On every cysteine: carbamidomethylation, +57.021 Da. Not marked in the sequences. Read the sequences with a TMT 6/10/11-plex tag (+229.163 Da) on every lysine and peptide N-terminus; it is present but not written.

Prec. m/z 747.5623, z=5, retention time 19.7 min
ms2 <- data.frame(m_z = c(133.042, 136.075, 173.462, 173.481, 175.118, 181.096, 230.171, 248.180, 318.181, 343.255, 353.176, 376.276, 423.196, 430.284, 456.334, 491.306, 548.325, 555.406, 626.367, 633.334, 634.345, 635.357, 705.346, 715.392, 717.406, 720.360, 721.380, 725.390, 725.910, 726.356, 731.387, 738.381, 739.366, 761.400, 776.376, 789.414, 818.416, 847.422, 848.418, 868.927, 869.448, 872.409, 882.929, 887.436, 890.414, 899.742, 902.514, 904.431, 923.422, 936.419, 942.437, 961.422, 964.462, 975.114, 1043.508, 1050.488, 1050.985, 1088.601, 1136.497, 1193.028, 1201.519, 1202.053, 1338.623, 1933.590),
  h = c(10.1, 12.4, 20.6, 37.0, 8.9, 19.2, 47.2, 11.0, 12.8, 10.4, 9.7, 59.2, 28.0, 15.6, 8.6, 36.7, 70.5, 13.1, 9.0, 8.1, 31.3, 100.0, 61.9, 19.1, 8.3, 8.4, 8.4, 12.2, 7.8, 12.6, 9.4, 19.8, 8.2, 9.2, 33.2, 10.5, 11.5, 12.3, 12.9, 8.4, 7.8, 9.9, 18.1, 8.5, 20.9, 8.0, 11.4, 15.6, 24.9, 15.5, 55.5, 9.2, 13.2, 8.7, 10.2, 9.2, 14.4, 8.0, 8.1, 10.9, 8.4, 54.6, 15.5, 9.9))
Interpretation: TVCDAAGCVKDEYGDSTDPM[Oxidation]GGAGPISGDK
Assignment confidence: 99%
Could also be: nothing close
Modifications: oxidation on M20; Theoretical neutral mass: 3732.7526 Da; Precursor error: +6.0 ppm; Cleavages seen: 15 of 29; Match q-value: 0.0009; Source protein: Peptidase M11 gametolysin domain-containing protein (CHLRE_03g144564v5, A8J363); Species: Chlamydomonas reinhardtii; Stretches of unproven order: T1-V2, C3-D4, C8-D11, G14-D15, S16-D18, P19-A23, G24-I26
Identified fragments:
376.276 → y1
491.306 → y2
548.325 → y3
635.357 → y4
318.181 → y4++
902.514 → y7
430.284 → b2
705.346 → b4
776.376 → b5
847.422 → b6
904.431 → b7
818.416 → b11++
882.929 → b12++
964.462 → b13++
1050.488 → b15++
1202.053 → b18++
1193.028 → b18-H2O++
133.042 → immonium C(cam)
136.075 → immonium Y
230.171 → tag ion
848.418 → b6 isotope
1050.985 → b15++ isotope

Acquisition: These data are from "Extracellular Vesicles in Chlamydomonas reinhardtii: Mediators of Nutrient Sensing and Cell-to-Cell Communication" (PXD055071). Sample species: Chlamydomonas reinhardtii. Sample conditions: material: extracellular vesicles from culture medium. Enzymatic digestion was performed using trypsin. The measurements used Orbitrap Fusion as the mass spectrometer and HCD for fragmentation.